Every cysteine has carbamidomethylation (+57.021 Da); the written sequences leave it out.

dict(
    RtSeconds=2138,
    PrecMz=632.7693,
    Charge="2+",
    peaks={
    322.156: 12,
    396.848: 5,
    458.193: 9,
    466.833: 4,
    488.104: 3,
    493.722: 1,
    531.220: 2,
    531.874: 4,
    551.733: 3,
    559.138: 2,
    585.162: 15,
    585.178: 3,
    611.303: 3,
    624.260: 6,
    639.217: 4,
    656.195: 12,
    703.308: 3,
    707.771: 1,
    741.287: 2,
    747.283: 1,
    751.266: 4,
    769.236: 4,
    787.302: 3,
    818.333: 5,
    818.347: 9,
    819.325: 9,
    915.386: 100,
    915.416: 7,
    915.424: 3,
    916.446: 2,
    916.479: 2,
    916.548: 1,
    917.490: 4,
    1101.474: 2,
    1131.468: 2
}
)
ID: YWPDEY[Phospho]ALK (near certain)
Modified residues: phosphorylation on Y6
Theoretical neutral mass: 1263.5213 Da
Error: +2.2 ppm
Explained intensity: 66%
Bond coverage: 4 of 8
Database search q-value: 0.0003
Protein's organism: Homo sapiens
Assigned peaks:
- 915.386: y7
- 585.162: PDEY[Phospho] internal
- 656.195: PDEY[Phospho]A internal
- 322.156: a2
- 458.193: y7 2+
- 624.260: precursor-NH3 2+
- 818.333: y6
- 488.104: DEY[Phospho] internal
- 703.308: y5
- 1101.474: y8

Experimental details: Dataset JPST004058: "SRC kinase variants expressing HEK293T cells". Sample organism: Homo sapiens. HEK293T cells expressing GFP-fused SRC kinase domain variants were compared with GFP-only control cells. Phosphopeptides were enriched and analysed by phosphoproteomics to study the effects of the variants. Sample details: strain: HEK293T; material: cell lysate; extract: TiO2 phosphopeptide enrichment. The protease used was trypsin.